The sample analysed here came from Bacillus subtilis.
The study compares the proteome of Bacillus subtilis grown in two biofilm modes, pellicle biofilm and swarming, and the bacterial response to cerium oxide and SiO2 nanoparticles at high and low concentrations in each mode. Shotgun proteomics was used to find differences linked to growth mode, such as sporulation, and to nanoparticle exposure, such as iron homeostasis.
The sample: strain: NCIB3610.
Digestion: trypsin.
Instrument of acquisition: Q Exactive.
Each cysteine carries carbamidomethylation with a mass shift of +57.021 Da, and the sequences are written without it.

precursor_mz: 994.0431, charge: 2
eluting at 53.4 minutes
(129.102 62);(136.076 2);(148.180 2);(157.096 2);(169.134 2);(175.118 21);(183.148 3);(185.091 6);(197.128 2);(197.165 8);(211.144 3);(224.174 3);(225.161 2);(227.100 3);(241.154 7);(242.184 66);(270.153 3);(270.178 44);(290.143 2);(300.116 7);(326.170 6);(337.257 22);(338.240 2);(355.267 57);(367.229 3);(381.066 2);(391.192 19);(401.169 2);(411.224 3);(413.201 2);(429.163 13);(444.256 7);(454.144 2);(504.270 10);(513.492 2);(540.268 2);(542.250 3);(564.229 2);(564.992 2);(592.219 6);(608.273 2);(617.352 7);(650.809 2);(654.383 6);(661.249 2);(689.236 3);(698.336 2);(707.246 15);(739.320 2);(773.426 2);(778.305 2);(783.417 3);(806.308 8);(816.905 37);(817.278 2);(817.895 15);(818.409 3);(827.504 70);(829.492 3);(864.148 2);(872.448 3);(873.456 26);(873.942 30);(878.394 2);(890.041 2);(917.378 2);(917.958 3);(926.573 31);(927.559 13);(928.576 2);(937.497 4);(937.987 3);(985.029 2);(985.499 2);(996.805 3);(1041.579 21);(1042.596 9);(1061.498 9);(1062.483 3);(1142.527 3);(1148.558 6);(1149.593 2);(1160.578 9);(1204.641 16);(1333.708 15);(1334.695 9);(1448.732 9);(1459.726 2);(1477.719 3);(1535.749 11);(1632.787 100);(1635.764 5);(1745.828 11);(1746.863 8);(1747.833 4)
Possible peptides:
  LKLPSDEYDVPLLITDR [99%]
From protein: Laccase (cotA, P07788)
Residues: 182-198
Species: Bacillus subtilis
Measured neutral mass: 1986.072 Da
Order not shown by the fragments: P11-L12
Peaks accounted for:
1632.787: y14
827.504: y7
242.184: b2
355.267: b3
816.905: y14++
926.573: y8
873.456: y15++
337.257: b3-H2O
175.118: y1
1041.579: y9
391.192: y3
1204.641: y10
1333.708: y11
707.246: PSDEYD internal
1535.749: y13
504.270: y4
1160.578: b10
1448.732: y12
1061.498: b9
617.352: y5
300.116: PSD internal
592.219: PSDEY internal
654.383: b6
185.091: PS internal
937.497: y16++
211.144: LP internal
224.174: b2-H2O
783.417: b7
183.148: LP-CO internal
225.161: b2-NH3
338.240: b3-NH3
136.076: imm Y
985.029: prec-H2O++
169.134: VP-CO internal
197.128: VP internal
413.201: LPSD internal
290.143: y2
157.096: PS-CO internal